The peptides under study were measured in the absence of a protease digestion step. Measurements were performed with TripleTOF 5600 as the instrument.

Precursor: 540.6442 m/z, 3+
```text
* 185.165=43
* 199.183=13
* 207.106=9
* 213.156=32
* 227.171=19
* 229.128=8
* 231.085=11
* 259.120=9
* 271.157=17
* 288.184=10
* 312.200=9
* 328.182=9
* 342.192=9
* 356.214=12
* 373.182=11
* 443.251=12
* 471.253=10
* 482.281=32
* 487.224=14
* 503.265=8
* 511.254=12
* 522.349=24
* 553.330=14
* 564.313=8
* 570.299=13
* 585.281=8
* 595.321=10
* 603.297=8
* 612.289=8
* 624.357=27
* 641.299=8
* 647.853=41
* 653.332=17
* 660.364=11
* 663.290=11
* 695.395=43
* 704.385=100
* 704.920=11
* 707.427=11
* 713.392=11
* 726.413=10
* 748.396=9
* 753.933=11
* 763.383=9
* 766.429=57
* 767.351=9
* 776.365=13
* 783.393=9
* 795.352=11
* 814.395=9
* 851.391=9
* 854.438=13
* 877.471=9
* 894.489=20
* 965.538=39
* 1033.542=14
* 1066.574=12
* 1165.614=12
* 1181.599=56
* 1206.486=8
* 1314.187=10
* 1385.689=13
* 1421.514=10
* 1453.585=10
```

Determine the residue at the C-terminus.
Leucine or isoleucine, L/I.

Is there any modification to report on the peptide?
None.

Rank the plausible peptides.
LVLLDTAQAAAAGHRL (99%)

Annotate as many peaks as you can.
a2: 185.165
b2: 213.156
int LLDT: 443.251
y4: 482.281
y5: 553.330
y6: 624.357
y13 2+: 647.853
y7: 695.395
y14 2+: 704.385
y15 2+: 753.933
y8: 766.429
y9-NH3: 877.471
y9: 894.489
y10: 965.538
y11: 1066.574
y12: 1181.599

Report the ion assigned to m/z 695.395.
What appears at m/z 695.395 is y7, namely the last 7 residues (AAAGHRL), charge 1+.

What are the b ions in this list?
b2.